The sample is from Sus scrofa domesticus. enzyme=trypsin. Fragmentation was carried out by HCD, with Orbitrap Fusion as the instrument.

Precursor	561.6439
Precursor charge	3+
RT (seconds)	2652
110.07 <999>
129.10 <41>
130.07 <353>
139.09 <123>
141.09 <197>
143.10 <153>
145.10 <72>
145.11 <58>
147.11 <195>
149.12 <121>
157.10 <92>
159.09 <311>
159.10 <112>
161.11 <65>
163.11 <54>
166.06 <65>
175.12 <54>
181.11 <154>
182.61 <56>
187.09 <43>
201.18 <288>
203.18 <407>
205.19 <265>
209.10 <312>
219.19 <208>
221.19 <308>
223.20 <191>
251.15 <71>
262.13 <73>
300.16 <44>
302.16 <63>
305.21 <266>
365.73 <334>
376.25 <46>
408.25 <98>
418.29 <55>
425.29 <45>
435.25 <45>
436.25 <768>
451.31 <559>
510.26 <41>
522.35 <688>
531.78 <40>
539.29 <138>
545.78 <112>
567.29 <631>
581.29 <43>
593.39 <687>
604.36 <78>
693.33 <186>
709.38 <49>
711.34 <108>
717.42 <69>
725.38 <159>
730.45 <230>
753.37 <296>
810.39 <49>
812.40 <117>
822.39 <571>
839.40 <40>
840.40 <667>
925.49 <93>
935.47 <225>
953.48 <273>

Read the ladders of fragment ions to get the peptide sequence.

The uncharged mass of the precursor at m/z 561.6439 (3+) is 1681.910 Da.

y-ion series, C-terminus onward, starting at 19.018 (water plus a proton):
y1 451.31: +432.29 = K(+304.21)
y2 522.35: +71.04 = A
y3 593.39: +71.04 = A
y4 730.45: +137.06 = H
From the last y ion to the whole peptide (MH+): 952.47 = a gap, not read here

b ions, from the N-terminus, starting at a proton (1.007):
b1 436.25: +435.24 = M with the terminal +304.21
b2 567.29: +131.04 = M
b3 753.37: +186.08 = W
b4 840.40: +87.03 = S
b5 953.48: +113.08 = L/I

The peptide comes out as [iTRAQ8plex]-MMWSIHAAK[iTRAQ8plex], calculated mass 1681.926 Da. The masses do not tell L from I, so that choice is not read from the ladders.

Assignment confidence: very high
Fragment matches:
| m/z | ion |
|---|---|
| 110.07 | H immonium |
| 159.09 | W immonium |
| 181.11 | int. HA-CO |
| 209.10 | int. HA |
| 365.73 | y4^2+ |
| 408.25 | a1 |
| 436.25 | b1 |
| 451.31 | y1 |
| 522.35 | y2 |
| 539.29 | a2 |
| 545.78 | b6^2+ |
| 567.29 | b2 |
| 581.29 | b7^2+ |
| 593.39 | y3 |
| 725.38 | a3 |
| 730.45 | y4 |
| 753.37 | b3 |
| 812.40 | a4 |
| 822.39 | b4-H2O |
| 840.40 | b4 |
| 925.49 | a5 |
| 935.47 | b5-H2O |
| 953.48 | b5 |